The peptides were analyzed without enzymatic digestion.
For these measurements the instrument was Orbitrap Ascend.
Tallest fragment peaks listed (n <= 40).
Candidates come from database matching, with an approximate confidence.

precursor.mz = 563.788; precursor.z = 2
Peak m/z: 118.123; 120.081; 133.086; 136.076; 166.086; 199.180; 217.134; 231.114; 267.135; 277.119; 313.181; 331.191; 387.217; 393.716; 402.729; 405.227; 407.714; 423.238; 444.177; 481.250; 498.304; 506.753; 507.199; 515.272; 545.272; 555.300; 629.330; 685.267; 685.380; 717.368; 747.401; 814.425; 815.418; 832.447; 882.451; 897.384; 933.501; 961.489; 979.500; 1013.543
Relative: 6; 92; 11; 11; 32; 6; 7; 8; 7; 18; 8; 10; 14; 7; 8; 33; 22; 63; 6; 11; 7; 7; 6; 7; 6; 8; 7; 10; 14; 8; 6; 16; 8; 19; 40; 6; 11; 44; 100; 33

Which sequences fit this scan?
FPNRLGFEF [almost certain, 99%]

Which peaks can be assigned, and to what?
166.086,y1
882.451,y7
979.500,y8
515.272,b4
685.380,b6
832.447,b7
961.489,b8
481.250,b8(2+)
277.119,y2-H2O
815.418,b7-NH3
217.134,a2
933.501,a8
120.081,immonium F

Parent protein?
Zinc finger and SCAN domain-containing protein 32 (ZSCAN32, Q9NX65), residues 407 to 415.